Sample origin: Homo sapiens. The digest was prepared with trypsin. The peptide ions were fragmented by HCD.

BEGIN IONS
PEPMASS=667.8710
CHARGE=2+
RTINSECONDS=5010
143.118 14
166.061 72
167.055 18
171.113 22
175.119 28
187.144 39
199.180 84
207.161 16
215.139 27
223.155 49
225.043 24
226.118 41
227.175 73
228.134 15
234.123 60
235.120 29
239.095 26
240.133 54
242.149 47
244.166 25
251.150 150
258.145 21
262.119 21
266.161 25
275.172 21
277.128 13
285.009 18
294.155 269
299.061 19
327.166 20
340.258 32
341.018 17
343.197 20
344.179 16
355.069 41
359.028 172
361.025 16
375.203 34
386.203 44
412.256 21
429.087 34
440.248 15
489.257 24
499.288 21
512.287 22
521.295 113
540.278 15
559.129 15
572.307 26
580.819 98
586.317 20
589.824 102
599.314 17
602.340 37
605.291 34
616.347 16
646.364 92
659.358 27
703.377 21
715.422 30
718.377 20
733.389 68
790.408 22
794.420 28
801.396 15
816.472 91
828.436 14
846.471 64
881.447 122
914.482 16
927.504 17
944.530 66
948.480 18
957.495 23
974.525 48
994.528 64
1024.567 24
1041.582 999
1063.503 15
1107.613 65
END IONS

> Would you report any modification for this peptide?
Yes, it carries carbamylation on the N-terminus.

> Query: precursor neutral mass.
It is 1333.727 Da, since (m/z − 1.00728) × 2 gives that value.

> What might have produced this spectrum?
1. [Carbamyl]-IHPQTIIAGWR (0.99)

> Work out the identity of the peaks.
175.119,y1
187.144,int TI-28
199.180,int II-28
215.139,int TI
226.118,int PQ
227.175,int II
235.120,int HP
242.149,int IAG
266.161,a2
294.155,b2
327.166,int PQT
343.197,int QTI
440.248,int PQTI
489.257,y4
512.287,y9-18(2+)
521.295,y9(2+)
580.819,b10(2+)
589.824,y10(2+)
602.340,y5
659.358,parent-17(2+)
715.422,y6
816.472,y7
927.504,y8-17
944.530,y8
1041.582,y9

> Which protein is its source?
T-complex protein 1 subunit beta (CCT2, P78371), residues 121 to 131.

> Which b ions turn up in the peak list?
b2 and b10.